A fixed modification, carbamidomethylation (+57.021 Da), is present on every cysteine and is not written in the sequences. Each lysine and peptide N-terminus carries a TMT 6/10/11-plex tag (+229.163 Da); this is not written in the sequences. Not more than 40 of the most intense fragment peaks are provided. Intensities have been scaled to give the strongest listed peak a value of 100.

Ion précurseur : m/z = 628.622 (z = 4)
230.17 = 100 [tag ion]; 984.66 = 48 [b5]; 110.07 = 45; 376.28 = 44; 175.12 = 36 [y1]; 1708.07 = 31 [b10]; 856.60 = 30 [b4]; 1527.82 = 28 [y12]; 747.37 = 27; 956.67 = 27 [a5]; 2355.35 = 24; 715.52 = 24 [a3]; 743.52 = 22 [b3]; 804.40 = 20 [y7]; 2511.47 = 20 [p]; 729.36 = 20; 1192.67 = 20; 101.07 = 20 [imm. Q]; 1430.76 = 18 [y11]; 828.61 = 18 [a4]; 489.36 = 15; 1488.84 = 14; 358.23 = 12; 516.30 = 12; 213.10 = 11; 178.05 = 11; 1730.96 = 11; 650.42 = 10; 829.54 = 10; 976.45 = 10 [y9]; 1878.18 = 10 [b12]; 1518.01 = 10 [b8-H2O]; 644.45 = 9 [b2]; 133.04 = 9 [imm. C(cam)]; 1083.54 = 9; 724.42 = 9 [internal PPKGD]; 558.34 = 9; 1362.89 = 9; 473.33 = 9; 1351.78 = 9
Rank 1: GKVLQPPKGDVAAECVR (high, 99%)
Modified residues: only the fixed ones
Elemental formula: C102[13C]12H194N27[15N]3O30S
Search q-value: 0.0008
Protein match: Catechol O-methyltransferase domain-containing protein 1 (COMTD1, Q86VU5)
Position in protein: 217-233
Taxon: Homo sapiens
Precursor neutral mass: 2510.459 Da

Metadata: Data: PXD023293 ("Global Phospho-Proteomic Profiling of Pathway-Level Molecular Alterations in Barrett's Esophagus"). Organism of origin: Homo sapiens. Experimental condition: material: esophageal biopsy; multiplexed: Barrett's esophagus, paired adjacent normal and non-Barrett's control biopsies. Peptides were generated by digestion with trypsin. The data come from Q Exactive HF-X. Note that fragments of known charge are reported as if singly charged.